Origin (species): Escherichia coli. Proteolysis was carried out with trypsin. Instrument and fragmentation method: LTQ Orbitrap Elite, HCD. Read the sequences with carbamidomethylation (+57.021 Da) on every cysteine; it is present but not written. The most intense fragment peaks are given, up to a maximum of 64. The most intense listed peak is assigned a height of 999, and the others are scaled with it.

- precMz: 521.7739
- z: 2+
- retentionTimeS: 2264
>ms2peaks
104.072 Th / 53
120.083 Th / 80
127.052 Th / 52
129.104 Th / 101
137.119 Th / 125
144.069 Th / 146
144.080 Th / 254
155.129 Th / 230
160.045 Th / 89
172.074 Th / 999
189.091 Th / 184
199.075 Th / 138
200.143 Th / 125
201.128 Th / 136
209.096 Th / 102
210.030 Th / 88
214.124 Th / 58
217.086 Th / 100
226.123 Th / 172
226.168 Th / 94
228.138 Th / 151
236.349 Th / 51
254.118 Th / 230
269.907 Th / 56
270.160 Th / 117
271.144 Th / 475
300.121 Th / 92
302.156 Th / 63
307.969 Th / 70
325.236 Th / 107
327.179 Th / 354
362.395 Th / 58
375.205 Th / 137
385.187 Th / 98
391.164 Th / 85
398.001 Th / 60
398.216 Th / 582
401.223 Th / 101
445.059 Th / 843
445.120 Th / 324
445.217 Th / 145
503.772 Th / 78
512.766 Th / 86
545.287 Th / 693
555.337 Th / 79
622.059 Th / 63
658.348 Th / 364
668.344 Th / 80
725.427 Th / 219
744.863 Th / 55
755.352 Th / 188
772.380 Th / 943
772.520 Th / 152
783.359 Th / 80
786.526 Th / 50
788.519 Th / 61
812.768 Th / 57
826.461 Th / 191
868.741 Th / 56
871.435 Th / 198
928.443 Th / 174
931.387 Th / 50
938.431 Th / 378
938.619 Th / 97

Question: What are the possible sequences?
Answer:
1. NGVNLFAGDK(+8.01) (confidence 99%)

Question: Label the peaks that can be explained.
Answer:
| m/z | ion |
|---|---|
| 155.129 | y1 |
| 270.160 | y2 |
| 327.179 | y3 |
| 398.216 | y4 |
| 545.287 | y5 |
| 172.074 | b2 |
| 271.144 | b3 |
| 385.187 | b4 |
| 137.119 | y1-H2O |
| 254.118 | b3-NH3 |
| 144.080 | a2 |
| 200.143 | int NL-CO |
| 214.124 | int VN |
| 228.138 | int NL |
| 375.205 | int NLF |
| 391.164 | int FAGD |
| 120.083 | imm. F |

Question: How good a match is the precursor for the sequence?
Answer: The error is -0.2 ppm relative to the theoretical m/z of 521.7740.

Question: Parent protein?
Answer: Glutamine synthetase (glnA, P0A9C7), residues 278 to 287.